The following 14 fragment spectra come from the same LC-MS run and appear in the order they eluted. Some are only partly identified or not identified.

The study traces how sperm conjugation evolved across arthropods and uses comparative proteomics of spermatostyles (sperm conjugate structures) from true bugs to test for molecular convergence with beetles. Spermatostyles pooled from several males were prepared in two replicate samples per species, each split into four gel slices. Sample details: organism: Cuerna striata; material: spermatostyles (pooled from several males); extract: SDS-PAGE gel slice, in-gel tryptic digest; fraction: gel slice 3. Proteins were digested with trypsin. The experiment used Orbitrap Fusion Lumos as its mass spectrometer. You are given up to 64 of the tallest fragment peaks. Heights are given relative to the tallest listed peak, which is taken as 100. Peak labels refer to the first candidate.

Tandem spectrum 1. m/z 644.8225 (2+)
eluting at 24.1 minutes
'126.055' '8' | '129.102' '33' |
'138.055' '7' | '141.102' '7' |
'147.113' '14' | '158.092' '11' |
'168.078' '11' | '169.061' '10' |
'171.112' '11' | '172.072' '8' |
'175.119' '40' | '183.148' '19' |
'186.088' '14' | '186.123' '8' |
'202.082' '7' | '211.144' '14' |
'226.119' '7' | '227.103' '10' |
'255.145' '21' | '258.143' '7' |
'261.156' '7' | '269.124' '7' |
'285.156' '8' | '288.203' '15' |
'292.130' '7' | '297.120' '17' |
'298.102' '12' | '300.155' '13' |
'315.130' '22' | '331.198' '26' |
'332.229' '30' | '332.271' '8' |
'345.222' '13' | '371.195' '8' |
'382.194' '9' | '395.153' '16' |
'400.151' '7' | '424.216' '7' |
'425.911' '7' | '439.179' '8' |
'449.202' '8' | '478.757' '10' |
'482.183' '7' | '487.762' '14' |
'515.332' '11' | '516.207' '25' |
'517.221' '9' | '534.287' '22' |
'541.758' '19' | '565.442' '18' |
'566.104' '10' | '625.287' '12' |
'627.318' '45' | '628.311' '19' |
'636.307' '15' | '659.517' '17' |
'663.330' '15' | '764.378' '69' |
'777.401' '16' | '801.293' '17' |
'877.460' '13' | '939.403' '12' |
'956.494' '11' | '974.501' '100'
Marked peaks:
- 764.38: y6
- 129.10: y1-H2O
- 332.23: y2
- 534.29: y4
- 315.13: b3
- 183.15: internal-PL-CO
- 297.12: b3-H2O
- 395.15: b4-NH3
- 663.33: y5
- 636.31: parent-NH3^2+
- 147.11: y1
- 211.14: internal-PL
- 186.09: b2
- 487.76: y8^2+
- 877.46: y7
- 939.40: b9-H2O
- 298.10: b3-NH3
- 158.09: a2
- 168.08: b2-H2O
- 169.06: b2-NH3
- 478.76: y8-H2O^2+
- 227.10: internal-EP
- 517.22: internal-ESDK(cam)
First choice: QGEPLTESDK(cam)K
Probability: 75%
Other possibilities: -

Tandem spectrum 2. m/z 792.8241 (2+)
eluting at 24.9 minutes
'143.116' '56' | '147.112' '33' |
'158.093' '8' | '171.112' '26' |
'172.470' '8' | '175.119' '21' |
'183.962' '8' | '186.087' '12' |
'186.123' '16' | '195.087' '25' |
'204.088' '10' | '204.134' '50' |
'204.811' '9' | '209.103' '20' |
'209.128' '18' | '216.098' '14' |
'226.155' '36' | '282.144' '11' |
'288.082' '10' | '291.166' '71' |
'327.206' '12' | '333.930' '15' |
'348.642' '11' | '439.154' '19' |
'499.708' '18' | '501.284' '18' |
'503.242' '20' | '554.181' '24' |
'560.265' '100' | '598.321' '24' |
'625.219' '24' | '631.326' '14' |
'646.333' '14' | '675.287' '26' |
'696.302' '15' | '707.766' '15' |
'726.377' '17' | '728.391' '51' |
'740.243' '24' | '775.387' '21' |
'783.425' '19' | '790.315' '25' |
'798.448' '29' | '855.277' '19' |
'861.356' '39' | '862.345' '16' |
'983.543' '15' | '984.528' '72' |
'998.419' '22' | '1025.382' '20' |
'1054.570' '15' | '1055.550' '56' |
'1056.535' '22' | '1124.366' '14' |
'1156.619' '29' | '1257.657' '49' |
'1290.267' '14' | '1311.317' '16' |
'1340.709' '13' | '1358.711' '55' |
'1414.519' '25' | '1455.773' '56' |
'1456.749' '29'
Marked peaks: none
First choice: unknown

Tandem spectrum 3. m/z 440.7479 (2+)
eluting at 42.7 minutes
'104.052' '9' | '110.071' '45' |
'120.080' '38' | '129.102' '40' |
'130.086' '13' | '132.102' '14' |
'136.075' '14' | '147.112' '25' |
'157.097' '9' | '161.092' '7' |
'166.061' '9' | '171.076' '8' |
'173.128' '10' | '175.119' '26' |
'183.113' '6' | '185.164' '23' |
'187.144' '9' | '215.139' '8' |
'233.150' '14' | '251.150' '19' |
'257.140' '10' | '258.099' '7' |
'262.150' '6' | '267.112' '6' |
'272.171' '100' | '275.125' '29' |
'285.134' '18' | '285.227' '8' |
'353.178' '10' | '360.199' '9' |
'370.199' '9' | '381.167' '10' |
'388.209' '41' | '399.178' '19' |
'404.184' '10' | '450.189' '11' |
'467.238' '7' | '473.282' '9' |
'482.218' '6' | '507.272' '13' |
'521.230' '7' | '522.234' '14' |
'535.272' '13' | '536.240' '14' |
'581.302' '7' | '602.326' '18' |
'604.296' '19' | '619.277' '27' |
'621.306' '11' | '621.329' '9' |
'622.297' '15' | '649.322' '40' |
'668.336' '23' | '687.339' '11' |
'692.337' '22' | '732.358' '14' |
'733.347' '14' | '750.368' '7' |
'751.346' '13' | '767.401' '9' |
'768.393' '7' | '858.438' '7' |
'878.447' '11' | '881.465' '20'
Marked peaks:
- 272.17: y2
- 175.12: y1
- 668.34: y6
- 185.16: a2
- 767.40: y7
- 581.30: y5
First choice: IVSPPDPR
Probability: 99%
Other possibilities: -
Peptide ends: one end was not made by the enzyme

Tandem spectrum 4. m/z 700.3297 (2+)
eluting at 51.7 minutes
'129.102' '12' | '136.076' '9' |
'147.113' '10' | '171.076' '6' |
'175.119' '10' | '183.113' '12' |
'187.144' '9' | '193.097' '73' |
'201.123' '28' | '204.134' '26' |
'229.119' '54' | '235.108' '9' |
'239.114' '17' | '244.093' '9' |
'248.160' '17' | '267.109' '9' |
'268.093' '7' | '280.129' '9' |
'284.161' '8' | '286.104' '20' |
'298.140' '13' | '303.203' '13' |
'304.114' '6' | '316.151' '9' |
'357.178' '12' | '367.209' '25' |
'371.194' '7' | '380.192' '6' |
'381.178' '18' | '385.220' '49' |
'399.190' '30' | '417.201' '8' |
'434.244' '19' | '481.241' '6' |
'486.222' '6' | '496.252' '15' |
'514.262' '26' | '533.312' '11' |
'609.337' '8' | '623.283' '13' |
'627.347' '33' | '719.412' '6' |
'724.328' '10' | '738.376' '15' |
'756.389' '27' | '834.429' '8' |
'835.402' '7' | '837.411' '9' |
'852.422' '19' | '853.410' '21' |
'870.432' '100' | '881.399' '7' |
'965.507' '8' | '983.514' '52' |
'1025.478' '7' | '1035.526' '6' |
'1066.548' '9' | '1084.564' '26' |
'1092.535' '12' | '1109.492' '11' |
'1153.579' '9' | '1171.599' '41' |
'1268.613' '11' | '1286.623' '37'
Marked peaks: none
First choice: no reliable match

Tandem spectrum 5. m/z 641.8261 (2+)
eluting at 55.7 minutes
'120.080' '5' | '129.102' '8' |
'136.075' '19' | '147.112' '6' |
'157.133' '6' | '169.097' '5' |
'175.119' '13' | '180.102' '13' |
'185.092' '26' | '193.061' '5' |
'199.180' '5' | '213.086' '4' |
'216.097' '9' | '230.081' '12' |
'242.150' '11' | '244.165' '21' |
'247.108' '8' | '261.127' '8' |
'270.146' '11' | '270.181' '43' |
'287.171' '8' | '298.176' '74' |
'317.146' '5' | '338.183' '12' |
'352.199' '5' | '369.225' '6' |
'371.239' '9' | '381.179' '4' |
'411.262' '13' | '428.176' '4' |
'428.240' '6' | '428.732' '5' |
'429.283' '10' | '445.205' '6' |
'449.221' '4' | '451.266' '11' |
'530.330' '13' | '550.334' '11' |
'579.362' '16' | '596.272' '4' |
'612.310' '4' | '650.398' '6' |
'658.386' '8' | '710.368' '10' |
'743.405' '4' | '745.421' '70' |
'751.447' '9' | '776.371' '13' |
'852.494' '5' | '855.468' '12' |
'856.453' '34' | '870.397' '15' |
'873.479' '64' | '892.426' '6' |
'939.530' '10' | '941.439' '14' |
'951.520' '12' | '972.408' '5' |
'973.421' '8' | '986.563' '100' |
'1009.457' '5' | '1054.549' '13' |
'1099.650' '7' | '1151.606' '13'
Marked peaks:
- 579.36: y5
- 175.12: y1
- 1054.55: y10
- 1151.61: y11
- 939.53: y9
- 751.45: y7
- 650.40: y6
- 369.23: y3
- 852.49: y8
- 352.20: y3-NH3
First choice: MPDSTTAPLPPR
Probability: 90%
Other possibilities: -
Peptide ends: one end was not made by the enzyme

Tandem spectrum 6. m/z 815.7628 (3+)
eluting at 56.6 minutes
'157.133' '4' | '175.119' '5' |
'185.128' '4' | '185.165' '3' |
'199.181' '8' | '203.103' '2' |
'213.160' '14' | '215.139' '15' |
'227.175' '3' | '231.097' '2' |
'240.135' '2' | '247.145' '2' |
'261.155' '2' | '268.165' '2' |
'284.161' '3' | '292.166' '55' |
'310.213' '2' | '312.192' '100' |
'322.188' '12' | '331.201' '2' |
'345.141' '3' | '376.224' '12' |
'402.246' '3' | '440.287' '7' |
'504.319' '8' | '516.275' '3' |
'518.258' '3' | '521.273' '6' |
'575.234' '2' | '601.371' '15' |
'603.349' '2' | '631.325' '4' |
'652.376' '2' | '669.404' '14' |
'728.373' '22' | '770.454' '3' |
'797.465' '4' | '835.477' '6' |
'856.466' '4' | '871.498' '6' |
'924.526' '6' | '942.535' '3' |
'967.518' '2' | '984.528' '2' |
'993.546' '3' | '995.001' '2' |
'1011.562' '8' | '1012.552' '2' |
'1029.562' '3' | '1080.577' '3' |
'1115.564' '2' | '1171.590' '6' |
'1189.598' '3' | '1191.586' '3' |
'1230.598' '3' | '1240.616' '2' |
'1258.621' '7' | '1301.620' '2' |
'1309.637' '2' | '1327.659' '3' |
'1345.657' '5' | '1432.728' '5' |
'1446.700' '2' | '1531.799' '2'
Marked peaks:
- 199.18: a2
- 1432.73: y11
- 1191.59: y9
- 518.26: y4
- 227.18: b2
- 1531.80: y12
- 310.21: b3-H2O
First choice: IITETQDIVLQHQTH(cam)INEQK
Probability: 20%
Other possibilities: IITETQDIVLQH(cam)QTHINEQK (20%)

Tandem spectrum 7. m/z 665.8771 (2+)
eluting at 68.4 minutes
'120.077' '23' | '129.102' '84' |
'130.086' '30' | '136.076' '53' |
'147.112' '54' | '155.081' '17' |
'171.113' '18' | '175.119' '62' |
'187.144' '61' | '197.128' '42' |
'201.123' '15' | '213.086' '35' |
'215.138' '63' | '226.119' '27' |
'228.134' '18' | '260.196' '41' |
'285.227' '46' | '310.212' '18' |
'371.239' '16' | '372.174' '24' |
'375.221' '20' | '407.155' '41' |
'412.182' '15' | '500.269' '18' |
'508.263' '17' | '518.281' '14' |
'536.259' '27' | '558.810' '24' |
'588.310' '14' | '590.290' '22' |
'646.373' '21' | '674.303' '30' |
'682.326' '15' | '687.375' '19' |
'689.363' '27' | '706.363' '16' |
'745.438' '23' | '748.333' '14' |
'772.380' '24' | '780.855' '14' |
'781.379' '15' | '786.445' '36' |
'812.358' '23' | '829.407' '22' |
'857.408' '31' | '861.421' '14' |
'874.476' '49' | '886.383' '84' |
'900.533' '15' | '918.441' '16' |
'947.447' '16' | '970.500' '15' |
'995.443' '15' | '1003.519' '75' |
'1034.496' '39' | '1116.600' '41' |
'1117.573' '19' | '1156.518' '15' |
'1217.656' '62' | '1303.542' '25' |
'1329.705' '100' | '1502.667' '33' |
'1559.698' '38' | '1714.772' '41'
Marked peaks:
- 129.10: y1-H2O
- 1003.52: y8
- 215.14: b2
- 1217.66: y10
- 187.14: a2
- 147.11: y1
- 874.48: y7
- 197.13: b2-H2O
- 1116.60: y9
- 260.20: y2
- 130.09: y1-NH3
- 558.81: y9^2+
- 372.17: internal-IEE
- 745.44: y6
- 646.37: y5
- 375.22: y3
- 500.27: y4-H2O
- 310.21: b3-H2O
- 518.28: y4
First choice: LTIEEVKE(me)DIK
Probability: 45%
Other possibilities: LTLEEVKE(me)DIK (45%)

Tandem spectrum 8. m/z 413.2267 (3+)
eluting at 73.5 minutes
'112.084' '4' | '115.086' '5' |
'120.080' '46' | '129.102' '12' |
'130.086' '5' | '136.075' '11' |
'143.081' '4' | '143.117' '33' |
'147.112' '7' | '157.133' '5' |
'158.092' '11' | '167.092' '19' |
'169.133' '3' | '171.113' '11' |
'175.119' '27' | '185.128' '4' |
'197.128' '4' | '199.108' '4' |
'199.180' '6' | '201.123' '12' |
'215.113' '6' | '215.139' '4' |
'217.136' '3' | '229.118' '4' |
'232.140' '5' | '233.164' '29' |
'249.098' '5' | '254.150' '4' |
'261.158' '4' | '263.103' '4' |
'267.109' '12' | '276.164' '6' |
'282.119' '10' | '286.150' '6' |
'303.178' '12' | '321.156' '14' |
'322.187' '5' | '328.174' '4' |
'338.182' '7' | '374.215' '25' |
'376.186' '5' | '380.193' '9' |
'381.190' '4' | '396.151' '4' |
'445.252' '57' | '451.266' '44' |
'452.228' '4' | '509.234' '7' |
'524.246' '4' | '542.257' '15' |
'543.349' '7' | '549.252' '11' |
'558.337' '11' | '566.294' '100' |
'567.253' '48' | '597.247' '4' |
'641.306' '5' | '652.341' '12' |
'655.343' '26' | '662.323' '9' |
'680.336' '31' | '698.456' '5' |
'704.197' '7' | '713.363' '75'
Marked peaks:
- 445.25: y5
- 567.25: b5
- 680.34: b6
- 175.12: y1
- 374.22: y4
- 167.09: a1
- 652.34: a6
- 303.18: y3
- 158.09: y1-NH3
- 558.34: y6
- 282.12: b2
- 662.32: b6-H2O
- 286.15: y3-NH3
- 215.11: y2-NH3
- 232.14: y2
- 452.23: b4
- 381.19: b3
First choice: H(cam)SVADLLAAAGR
Probability: 55%
Other possibilities: (cam)-HSVADLLAAAGR (20%)

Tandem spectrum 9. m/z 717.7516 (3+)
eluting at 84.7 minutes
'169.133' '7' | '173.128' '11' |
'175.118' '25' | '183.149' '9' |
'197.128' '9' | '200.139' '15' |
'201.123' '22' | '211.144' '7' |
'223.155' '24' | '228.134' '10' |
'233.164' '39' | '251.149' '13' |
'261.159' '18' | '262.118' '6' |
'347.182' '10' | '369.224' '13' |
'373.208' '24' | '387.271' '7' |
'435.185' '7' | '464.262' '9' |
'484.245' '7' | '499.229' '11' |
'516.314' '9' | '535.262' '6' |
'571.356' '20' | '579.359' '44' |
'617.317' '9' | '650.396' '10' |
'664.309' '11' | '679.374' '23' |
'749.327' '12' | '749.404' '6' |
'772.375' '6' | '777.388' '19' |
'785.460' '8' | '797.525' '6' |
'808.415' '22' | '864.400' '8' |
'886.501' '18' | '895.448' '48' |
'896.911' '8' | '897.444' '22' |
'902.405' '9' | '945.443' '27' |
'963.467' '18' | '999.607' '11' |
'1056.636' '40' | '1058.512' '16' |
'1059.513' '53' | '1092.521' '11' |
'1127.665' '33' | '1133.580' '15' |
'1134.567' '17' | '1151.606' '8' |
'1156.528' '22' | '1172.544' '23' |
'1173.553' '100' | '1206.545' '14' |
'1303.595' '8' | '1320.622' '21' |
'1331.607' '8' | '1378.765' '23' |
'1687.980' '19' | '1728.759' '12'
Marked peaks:
- 1056.64: y10
- 1127.67: y11
- 175.12: y1
- 223.16: a2
- 373.21: internal-GTTI
- 1378.77: y14
- 571.36: y5
- 1687.98: y17
- 251.15: b2
- 999.61: y9
- 347.18: b3-H2O
- 228.13: internal-IGG
- 464.26: b4
- 797.53: y7
First choice: HINVPVIGGHAGTTIIPLVSR
Probability: 90%
Other possibilities: -
Peptide ends: one end was not made by the enzyme

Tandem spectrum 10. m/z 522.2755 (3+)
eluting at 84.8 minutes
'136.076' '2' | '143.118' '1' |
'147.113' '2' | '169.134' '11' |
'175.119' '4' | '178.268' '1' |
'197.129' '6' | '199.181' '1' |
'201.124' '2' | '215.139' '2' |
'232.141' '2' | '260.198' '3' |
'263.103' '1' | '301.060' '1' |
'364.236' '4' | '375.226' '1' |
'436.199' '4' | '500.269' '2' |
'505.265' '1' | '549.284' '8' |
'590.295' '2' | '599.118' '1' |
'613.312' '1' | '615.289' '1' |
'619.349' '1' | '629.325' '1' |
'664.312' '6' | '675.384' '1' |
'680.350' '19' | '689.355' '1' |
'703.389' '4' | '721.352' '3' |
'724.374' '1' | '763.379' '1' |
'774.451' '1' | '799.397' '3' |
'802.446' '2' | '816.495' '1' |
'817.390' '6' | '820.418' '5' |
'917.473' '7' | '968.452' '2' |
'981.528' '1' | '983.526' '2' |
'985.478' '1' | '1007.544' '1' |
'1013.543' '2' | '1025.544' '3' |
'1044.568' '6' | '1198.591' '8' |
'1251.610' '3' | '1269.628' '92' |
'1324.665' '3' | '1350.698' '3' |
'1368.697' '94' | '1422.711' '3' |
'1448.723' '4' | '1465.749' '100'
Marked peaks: none
First choice: no reliable match

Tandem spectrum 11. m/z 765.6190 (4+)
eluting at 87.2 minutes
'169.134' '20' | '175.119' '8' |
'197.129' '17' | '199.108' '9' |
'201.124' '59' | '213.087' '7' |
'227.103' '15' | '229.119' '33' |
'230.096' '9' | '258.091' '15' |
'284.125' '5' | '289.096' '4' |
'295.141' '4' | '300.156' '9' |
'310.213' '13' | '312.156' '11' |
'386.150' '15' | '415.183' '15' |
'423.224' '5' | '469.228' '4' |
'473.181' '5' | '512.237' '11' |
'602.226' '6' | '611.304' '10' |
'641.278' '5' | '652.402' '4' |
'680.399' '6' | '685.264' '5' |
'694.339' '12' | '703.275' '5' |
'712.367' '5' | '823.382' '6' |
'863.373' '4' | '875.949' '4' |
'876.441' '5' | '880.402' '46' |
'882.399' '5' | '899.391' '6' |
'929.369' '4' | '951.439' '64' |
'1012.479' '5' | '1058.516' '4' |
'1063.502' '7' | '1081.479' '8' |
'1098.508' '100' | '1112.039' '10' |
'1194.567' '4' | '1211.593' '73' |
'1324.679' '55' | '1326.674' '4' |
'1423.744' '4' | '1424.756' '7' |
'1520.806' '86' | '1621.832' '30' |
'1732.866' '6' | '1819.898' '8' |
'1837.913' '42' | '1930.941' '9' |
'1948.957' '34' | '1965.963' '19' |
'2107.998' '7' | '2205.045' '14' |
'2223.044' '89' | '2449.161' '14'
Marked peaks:
- 1098.51: y9
- 2223.04: y19
- 1520.81: y13
- 1211.59: y10
- 951.44: y8
- 201.12: a2
- 1324.68: y11
- 880.40: y7
- 1837.91: y16
- 1948.96: y17-NH3
- 229.12: b2
- 1621.83: y14
- 169.13: internal-PV-CO
- 1965.96: y17
- 197.13: internal-PV
- 258.09: internal-PC(cam)
- 415.18: b4
- 386.15: internal-PC(cam)Q
- 227.10: internal-PE
- 2205.05: y19-H2O
- 2449.16: y21
- 310.21: internal-PVL
- 694.34: y5
- 312.16: internal-DPV
- 512.24: b5
- 1112.04: y19^2+
- 611.30: b6
- 199.11: internal-TP
- 300.16: b3
- 230.10: internal-PC(cam)-CO
- 1081.48: y9-NH3
- 1819.90: y16-H2O
- 175.12: y1
- 2108.00: y18-H2O
- 213.09: internal-DP
- 1063.50: y18^2+
- 1424.76: y12 isotope
- 823.38: y6
- 602.23: internal-PC(cam)QSE
- 1732.87: y15-H2O
- 473.18: internal-PC(cam)QS
- 703.28: internal-PC(cam)QSET
- 423.22: internal-PVPE
- 284.13: internal-ADP
- 875.95: y15^2+
- 1194.57: y10-NH3
- 863.37: y7-NH3
- 289.10: internal-C(cam)Q
- 1423.74: y12
First choice: DLADPVPEPC(cam)QSETPVLLFAGEH(cam)TSHR
Probability: 35%
Other possibilities: DLADPVPEPC(cam)QSETPVLLFAGEHTSH(cam)R (35%)

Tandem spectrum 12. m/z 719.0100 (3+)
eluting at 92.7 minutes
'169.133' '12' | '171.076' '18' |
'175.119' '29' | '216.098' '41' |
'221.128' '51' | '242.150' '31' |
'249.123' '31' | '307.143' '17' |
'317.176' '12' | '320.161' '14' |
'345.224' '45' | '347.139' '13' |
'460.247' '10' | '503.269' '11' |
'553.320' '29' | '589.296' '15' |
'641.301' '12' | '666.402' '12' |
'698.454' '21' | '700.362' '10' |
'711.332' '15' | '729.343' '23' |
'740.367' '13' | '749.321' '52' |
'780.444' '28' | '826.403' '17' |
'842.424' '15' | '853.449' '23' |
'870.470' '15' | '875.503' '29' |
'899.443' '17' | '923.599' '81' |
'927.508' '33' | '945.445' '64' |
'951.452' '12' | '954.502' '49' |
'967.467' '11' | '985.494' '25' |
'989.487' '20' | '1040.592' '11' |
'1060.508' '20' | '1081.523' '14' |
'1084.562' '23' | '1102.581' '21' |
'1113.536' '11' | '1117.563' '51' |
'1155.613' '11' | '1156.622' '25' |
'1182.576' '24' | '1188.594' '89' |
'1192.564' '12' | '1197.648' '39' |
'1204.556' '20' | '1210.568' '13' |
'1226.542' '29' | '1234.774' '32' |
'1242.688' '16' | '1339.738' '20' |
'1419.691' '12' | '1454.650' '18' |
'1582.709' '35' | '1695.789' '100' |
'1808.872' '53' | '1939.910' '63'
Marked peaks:
- 1695.79: b15
- 945.45: y8
- 1939.91: y17
- 1808.87: y16
- 749.32: y6
- 345.22: y3
- 216.10: b2
- 1582.71: y14
- 175.12: y1
- 1182.58: a11
- 1204.56: y11
- 1454.65: y13
- 589.30: y5
- 347.14: b3
- 1210.57: b11
- 1192.56: b11-H2O
- 951.45: b8
- 460.25: y4
First choice: TNMLLQLDGTTPVC(cam)EDIGR + a sodium ion in place of a proton (+21.982 Da) (site open)
Probability: 90%
Other possibilities: -

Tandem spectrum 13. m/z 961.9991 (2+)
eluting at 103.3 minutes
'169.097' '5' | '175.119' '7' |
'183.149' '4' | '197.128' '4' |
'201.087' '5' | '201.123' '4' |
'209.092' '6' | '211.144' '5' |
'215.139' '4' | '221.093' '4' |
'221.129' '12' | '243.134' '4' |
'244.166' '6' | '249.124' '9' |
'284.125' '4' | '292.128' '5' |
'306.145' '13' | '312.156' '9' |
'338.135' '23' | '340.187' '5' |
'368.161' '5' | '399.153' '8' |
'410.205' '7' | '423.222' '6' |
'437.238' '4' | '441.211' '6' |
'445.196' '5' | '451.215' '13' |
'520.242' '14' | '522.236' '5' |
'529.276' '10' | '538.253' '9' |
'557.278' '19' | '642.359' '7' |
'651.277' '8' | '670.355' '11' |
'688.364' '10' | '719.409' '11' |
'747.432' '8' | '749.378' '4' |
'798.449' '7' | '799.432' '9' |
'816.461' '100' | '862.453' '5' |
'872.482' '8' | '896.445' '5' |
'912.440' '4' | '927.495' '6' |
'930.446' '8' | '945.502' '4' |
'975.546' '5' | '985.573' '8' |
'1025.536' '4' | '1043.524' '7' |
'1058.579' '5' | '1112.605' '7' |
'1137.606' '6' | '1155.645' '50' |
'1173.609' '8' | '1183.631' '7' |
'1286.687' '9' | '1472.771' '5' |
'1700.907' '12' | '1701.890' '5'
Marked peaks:
- 816.46: y7
- 1155.65: y10
- 306.15: b3
- 221.13: a2
- 670.36: internal-PPTNFL
- 719.41: y6
- 249.12: b2
- 799.43: y7-NH3
- 651.28: b6-H2O
- 798.45: y7-H2O
- 410.21: internal-PPTN
- 927.50: y8-H2O
- 340.19: internal-PLE
- 368.16: internal-FGY
- 292.13: internal-GYA
- 522.24: b5-H2O
- 1058.58: y9
- 945.50: y8
- 437.24: internal-PLEP
First choice: TFGYAEVPLEPPTNFLK
Probability: 90%
Other possibilities: -

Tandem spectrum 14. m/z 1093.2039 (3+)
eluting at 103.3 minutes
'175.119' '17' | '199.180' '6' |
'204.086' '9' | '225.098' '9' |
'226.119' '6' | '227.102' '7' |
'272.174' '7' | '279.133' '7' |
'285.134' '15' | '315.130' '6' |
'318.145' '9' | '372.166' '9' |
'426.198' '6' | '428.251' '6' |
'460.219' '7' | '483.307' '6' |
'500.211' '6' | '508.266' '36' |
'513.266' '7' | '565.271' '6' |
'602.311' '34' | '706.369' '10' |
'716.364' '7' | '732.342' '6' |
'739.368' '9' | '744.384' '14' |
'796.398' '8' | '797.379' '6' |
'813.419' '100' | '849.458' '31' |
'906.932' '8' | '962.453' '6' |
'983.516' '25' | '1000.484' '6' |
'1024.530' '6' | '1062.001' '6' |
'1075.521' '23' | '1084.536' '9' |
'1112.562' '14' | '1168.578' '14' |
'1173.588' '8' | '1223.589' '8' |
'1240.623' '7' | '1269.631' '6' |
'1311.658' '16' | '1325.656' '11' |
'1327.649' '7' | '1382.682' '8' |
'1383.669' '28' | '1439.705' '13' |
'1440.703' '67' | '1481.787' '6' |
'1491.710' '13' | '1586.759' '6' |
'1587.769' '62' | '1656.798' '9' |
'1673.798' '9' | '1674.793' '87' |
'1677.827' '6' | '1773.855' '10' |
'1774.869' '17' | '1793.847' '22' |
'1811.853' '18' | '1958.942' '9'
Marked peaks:
- 1440.70: y14-NH3 isotope
- 508.27: y9^2+
- 602.31: y6
- 1774.87: y17 isotope
- 1439.71: y14-NH3
- 1773.86: y17
- 739.37: y7
- 1223.59: y24-NH3^2+
- 272.17: a2
First choice: WLGEQAEGAGVELYPGYAAAEVLYHPDGSVK via the M+1 peak
Probability: 60%
Other possibilities: -